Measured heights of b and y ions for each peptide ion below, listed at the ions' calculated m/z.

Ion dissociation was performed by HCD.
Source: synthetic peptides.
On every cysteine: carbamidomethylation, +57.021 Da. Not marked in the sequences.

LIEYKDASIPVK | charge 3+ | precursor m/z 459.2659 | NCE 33
147.113 470 y1
172.121 30 y3^2+
227.175 180 b2
246.181 140 y2
343.234 999 y3
356.218 40 b3
429.258 190 y8^2+
456.318 60 y4
510.790 180 y9^2+
543.350 80 y5
575.311 120 y10^2+
614.387 170 y6
631.853 180 y11^2+
729.414 430 y7
762.403 30 b6
857.509 170 y8
920.472 80 b8
1020.572 80 y9
1149.615 20 y10

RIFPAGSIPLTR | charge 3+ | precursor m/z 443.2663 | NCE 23
175.119 10 y1
243.655 330 y4^2+
257.660 30 b4^2+
276.167 20 y2
293.179 30 b5^2+
300.197 10 y5^2+
321.690 20 b6^2+
365.206 50 b7^2+
389.251 30 y3
417.261 100 b3
486.303 999 y4
585.351 50 b5
586.345 10 y11^2+
599.388 30 y5
642.372 70 b6
686.420 20 y6
729.404 410 b7
743.441 50 y7
814.478 40 y8
842.488 130 b8

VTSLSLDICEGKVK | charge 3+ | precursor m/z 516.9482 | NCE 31
147.113 190 y1
201.123 999 b2
246.181 120 y2
288.155 210 b3
360.689 60 y6^2+
374.276 30 y3
401.239 40 b4
417.231 120 y7^2+
431.298 190 y4
474.745 110 y8^2+
488.271 20 b5
531.287 180 y9^2+
560.340 190 y5
574.803 739 y10^2+
601.356 10 b6
631.345 310 y11^2+
674.861 789 y12^2+
716.383 150 b7
720.371 470 y6
725.385 509 y13^2+
833.455 250 y7
948.482 490 y8
1061.566 180 y9
1148.598 370 y10
1261.682 30 y11
1303.656 10 b12

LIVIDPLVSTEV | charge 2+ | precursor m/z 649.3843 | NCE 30
118.086 200 y1
227.175 999 b2
247.129 290 y2
326.244 519 b3
348.177 140 y3
435.209 130 y4
439.328 100 b4
554.355 190 b5
651.408 260 b6
744.414 100 y7
764.492 450 b7
863.560 280 b8

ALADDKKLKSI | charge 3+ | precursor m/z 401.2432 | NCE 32
132.102 230 y1
185.128 450 b2
219.134 529 y2
256.166 20 b3
347.229 240 y3
358.755 240 y6^2+
416.269 490 y7^2+
460.313 120 y4
473.782 320 y8^2+
492.298 10 b9^2+
509.301 999 y9^2+
565.843 150 y10^2+
588.408 260 y5
716.503 90 y6
831.530 70 y7
946.557 50 y8
1017.594 30 y9